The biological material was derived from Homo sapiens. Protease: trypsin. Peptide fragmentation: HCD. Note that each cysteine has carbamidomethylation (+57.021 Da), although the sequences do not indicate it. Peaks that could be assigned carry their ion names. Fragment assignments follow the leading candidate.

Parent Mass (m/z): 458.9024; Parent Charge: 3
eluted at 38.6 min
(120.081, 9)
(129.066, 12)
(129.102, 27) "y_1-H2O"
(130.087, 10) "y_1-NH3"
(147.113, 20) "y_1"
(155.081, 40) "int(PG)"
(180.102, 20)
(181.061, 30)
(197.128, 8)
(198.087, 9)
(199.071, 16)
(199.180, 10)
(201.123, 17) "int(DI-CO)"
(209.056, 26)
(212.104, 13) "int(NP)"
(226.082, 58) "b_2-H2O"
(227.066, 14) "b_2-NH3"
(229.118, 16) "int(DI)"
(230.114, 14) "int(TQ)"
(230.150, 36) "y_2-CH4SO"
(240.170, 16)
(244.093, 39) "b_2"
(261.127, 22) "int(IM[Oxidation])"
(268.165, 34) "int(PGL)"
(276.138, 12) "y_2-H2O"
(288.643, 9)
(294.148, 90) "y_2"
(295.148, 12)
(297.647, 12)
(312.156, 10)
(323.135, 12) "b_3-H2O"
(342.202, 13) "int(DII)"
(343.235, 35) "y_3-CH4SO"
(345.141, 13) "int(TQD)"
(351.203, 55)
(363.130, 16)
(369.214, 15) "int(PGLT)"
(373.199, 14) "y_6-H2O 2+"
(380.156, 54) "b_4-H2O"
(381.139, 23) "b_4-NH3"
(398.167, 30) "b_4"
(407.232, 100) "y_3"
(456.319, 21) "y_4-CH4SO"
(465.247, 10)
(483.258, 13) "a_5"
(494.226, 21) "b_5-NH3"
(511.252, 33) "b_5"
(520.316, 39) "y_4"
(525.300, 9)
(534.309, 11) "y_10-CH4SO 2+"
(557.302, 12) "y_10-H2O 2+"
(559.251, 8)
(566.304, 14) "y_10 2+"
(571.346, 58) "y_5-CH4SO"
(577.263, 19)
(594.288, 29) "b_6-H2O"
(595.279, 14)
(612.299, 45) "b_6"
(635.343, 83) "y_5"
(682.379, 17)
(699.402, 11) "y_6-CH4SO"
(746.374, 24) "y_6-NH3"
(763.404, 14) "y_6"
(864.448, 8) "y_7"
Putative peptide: ENPGLTQDIIM[Oxidation]K (confident)
PTMs: oxidation on M11; Elemental formula: C58H99N15O21S; Calculated mass: 1373.6861 Da